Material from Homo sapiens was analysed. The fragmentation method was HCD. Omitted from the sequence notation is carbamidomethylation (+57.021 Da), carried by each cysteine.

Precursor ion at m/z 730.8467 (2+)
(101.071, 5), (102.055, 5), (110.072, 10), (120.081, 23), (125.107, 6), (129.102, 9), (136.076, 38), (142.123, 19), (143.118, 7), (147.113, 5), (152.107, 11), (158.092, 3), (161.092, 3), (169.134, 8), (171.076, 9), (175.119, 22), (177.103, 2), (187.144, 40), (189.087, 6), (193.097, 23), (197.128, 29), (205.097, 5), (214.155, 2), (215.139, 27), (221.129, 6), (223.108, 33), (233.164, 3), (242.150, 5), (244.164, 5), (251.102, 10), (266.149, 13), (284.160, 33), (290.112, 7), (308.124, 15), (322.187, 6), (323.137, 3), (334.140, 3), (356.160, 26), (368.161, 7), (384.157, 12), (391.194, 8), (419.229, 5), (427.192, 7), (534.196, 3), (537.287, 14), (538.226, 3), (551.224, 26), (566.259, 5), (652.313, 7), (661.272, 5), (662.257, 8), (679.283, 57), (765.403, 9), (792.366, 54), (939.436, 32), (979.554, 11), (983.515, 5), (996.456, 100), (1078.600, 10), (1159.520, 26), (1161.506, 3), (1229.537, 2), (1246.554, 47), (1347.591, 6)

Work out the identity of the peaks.
y1 +R = 175.119; y3 +SE = 391.194; y4 +C = 551.224; y5 +Q = 679.283; y6 +I = 792.366; y7 +F = 939.436; y8 +G = 996.456; y9 +Y = 1159.520; y10 +S = 1246.554; y11 +T = 1347.591; b2 +LT = 215.139; y1-NH3 = 158.092; y4-NH3 = 534.196; y5-H2O = 661.272; y5-NH3 = 662.257; b2-H2O = 197.128; b3-H2O = 284.160; a2 = 187.144; int TS-CO = 161.092; int TS-H2O = 171.076; int GF-CO = 177.103; int TS = 189.087; int GF = 205.097; int IQ-CO = 214.155; int SY-CO = 223.108; int IQ = 242.150; int SY = 251.102; int SYG-H2O = 290.112; int SYG = 308.124; int YGF = 368.161; immonium Q = 101.071; immonium E = 102.055; immonium F = 120.081; immonium Y = 136.076

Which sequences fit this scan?
LTSYGFIQCSER
Match probability: 99%

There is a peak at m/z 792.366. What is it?
The peak at m/z 792.366 is assigned to y6, which represents the last 6 residues (IQCSER), charge 1+.

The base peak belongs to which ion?
m/z: 996.456 | Ion: y8 | Description: the last 8 residues (GFIQCSER), charge 1+